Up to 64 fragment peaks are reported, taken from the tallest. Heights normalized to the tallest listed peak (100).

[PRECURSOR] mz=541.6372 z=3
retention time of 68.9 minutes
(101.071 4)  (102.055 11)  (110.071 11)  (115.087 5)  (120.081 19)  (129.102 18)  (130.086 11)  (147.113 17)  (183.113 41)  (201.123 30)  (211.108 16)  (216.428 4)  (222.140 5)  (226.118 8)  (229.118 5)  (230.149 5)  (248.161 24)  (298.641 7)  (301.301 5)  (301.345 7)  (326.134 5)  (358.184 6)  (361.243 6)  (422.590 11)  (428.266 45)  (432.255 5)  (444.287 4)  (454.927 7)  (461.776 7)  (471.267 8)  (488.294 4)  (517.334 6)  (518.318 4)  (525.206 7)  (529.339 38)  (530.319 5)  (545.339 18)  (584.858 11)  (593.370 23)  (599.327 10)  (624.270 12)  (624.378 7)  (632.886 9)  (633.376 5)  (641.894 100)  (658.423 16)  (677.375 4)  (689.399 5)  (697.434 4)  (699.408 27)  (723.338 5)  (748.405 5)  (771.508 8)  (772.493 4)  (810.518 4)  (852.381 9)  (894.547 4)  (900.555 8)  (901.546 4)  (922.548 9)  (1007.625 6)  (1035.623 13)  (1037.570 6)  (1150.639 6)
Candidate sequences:
* SGHDQVVELLLERK - probable
Chemical formula: C70H119N21O23; Protein: Ankyrin-2 (Ank2, Q8C8R3); Residues: 309-322; Taxon: Mus musculus; Precursor neutral mass: 1621.890 Da; Order not shown by the fragments: S1-Q5, E12-R13
Labelled peaks: 545.34 y_4, 129.10 y_1-H2O, 147.11 y_1, 658.42 y_5, 624.27 b_6, 110.07 imm H, 130.09 y_1-NH3, 102.06 imm E, 852.38 b_8, 900.56 y_7, 771.51 y_6, 525.21 b_5, 432.26 y_3, 723.34 b_7, 101.07 imm Q

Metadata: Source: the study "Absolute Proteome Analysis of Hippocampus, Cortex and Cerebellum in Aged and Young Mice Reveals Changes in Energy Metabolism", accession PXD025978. The sample is from Mus musculus. Experimental condition: strain: C57BL/10J; extract: SDS lysate, MED FASP LysC and trypsin digest. Cleaved with trypsin. Spectra were acquired by HCD fragmentation; the instrument was Q Exactive HF.